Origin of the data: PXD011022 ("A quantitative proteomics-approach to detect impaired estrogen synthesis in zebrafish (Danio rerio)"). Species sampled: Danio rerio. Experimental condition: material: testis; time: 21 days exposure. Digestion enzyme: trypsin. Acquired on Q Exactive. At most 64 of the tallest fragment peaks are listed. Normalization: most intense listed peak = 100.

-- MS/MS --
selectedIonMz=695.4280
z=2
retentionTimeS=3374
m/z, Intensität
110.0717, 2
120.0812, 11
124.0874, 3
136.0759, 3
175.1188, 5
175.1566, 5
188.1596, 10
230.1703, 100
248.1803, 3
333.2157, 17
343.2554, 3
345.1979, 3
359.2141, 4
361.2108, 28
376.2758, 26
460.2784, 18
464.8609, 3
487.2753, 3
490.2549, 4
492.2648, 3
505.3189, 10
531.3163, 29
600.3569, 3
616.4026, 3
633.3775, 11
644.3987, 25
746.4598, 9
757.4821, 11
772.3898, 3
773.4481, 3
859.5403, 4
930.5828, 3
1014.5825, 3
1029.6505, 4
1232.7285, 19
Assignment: [+229.1629]-MVALLQEK[+229.1629] (0.99)
Molecular formula: C57[13C]8H114N12[15N]2O16S
Theoretical neutral mass: 1388.8467 Da
Precursor error: -3.8 ppm
Share of listed intensity explained: 76%
Measured neutral mass: 1388.841 Da
Stretches of unproven order: none
Peak annotations: 230.17 = cleaved tag, 333.22 = a1, 361.21 = b1, 376.28 = y1, 460.28 = b2, 505.32 = y2, 531.32 = b3, 616.40 = a4, 633.38 = y3, 644.40 = b4, 746.46 = y4, 757.48 = b5, 859.54 = y5, 930.58 = y6, 1014.58 = b7, 1029.65 = y7